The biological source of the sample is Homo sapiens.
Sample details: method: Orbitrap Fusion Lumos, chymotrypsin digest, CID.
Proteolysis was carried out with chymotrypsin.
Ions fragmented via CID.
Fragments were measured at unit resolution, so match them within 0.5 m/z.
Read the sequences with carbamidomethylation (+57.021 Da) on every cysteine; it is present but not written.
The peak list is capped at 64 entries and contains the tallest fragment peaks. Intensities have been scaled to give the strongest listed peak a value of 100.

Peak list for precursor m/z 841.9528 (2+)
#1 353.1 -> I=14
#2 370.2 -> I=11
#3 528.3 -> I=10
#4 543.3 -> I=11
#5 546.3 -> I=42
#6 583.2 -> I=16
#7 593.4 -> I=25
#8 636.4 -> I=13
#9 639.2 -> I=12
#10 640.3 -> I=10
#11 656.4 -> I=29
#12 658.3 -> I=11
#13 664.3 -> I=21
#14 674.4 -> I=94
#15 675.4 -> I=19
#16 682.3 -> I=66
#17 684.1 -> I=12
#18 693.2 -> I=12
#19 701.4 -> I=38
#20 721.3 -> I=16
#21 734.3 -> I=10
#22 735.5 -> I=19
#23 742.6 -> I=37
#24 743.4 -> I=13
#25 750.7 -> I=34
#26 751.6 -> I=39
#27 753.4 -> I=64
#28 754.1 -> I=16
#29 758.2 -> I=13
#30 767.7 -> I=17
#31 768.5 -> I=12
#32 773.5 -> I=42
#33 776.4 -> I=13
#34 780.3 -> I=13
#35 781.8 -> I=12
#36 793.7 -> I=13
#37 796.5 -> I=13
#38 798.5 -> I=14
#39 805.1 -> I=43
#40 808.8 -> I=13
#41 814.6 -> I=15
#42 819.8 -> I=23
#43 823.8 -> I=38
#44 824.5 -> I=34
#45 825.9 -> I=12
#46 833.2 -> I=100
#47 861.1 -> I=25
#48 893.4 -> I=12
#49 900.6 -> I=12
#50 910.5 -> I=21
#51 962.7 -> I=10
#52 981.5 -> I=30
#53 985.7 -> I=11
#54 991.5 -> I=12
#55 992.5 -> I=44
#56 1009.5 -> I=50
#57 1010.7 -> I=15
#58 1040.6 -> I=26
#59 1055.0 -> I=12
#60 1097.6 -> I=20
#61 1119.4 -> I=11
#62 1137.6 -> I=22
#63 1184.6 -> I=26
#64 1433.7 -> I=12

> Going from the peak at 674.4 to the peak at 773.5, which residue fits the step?
It works out to 99.1, which fits valine (V) (residue mass 99.1).

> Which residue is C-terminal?
L/I, that is, leucine or isoleucine.

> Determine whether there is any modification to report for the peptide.
Negative.

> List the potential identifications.
  QLQESGPGLVKPSETL: 0.99

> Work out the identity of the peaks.
y5 at 546.3; y6 at 674.4; y7 at 773.5; y10 at 1040.6; y11 at 1097.6; y12 at 1184.6; y14++ at 721.3; b3 at 370.2; b9 at 910.5; b10 at 1009.5; b11 at 1137.6; y5-H2O at 528.3; y6-H2O at 656.4; b3-NH3 at 353.1; b8-NH3 at 780.3; b9-NH3 at 893.4; b10-H2O at 991.5; b14-NH3 at 1433.7; prec-H2O++ at 833.2; y6 13C at 675.4; b10 13C at 1010.7

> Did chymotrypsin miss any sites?
2 skipped, after L2 and L9.